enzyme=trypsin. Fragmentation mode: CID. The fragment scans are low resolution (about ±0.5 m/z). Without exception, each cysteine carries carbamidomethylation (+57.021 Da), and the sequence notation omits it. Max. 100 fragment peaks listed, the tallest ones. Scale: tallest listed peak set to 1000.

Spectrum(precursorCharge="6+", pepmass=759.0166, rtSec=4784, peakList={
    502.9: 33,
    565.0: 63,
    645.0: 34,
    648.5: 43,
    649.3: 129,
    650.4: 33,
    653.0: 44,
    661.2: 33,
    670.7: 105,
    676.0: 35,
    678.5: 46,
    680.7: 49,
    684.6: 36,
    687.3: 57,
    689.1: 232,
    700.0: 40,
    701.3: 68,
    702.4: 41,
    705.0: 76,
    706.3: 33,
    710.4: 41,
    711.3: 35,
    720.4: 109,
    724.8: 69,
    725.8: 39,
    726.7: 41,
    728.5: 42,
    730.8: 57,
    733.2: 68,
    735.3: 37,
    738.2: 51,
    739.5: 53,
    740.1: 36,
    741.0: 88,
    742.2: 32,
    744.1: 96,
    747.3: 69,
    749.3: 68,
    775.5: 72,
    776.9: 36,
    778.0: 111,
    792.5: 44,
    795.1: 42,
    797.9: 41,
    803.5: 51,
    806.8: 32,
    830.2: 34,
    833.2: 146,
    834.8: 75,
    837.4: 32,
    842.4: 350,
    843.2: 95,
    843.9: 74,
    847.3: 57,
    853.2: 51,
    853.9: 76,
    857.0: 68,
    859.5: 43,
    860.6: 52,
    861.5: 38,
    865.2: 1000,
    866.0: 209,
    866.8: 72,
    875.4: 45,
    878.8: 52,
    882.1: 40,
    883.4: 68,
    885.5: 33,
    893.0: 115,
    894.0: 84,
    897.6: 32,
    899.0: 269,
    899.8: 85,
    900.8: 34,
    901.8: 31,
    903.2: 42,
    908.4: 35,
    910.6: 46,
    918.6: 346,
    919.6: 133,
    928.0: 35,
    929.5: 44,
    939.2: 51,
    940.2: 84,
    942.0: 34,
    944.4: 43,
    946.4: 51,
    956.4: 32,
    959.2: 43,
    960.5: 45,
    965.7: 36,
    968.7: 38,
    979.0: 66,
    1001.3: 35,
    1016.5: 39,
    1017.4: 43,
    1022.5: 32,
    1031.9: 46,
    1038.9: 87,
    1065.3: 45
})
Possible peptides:
1) DEGGRHEISPFDVDEICPISLHEMQAHIFHMENLSMDGR [0.90]
Elemental formula: C193H294N56O64S4; Matched intensity: 30%; Backbone bonds with an ion: 6 of 38; Order taken from the database: D1-D12, P18-R39
Peak annotations: 670.7: b12++; 720.4: b13++; 778.0: b14++; 842.4: b15++; 865.2: y22+++; 899.0: b16++; 918.6: y23+++